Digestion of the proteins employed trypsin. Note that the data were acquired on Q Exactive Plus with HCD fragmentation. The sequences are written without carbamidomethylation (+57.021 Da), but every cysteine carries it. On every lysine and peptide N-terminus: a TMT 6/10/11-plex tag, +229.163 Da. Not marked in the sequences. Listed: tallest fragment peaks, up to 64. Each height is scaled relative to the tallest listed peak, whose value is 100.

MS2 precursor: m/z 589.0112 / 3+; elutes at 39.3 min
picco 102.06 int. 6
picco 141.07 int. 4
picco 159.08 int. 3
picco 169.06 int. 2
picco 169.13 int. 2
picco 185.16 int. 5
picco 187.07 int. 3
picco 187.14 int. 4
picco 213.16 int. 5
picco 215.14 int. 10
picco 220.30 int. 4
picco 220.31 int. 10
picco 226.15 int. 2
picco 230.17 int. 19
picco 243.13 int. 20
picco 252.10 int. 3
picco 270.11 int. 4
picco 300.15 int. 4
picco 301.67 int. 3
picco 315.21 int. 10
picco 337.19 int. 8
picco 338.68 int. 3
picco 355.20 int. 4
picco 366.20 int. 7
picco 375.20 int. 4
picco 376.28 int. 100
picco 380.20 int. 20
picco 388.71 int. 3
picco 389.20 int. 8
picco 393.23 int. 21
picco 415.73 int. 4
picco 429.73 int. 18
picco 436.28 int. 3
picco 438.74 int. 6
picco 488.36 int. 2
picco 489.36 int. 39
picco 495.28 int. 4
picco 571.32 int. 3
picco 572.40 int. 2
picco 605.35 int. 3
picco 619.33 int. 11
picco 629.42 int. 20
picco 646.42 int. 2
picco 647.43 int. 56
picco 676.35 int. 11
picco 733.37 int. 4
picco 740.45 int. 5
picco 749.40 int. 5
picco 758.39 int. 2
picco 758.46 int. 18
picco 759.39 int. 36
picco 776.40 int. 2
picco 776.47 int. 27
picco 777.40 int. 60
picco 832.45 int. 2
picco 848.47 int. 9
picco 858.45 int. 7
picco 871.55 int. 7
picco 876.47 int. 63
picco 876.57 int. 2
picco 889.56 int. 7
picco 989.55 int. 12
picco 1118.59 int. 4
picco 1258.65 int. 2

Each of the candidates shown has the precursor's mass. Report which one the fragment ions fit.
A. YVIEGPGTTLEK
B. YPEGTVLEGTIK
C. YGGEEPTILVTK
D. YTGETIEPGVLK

YPEGTVLEGTIK, choice B.

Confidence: 0.99
Labelled peaks: 376.28 y1, 489.36 y2, 647.43 y4, 776.47 y5, 889.56 y6, 393.23 b1, 619.33 b3, 676.35 b4, 777.40 b5, 876.47 b6, 989.55 b7, 1118.59 b8, 572.40 y3-H2O, 629.42 y4-H2O, 315.21 y4-H2O²⁺, 758.46 y5-H2O, 871.55 y6-H2O, 436.28 y6-H2O²⁺, 759.39 b5-H2O, 858.45 b6-H2O, 1258.65 b10-H2O, 749.40 a5, 848.47 a6, 141.07 internal-GT-H2O, 159.08 internal-GT, 169.06 internal-EG-H2O, 185.16 internal-VL-CO, 187.07 internal-EG, 187.14 internal-TI-CO, 213.16 internal-VL, 215.14 internal-TI, 243.13 internal-LE, 300.15 internal-LEG, 102.06 imm(E), 230.17 tag ion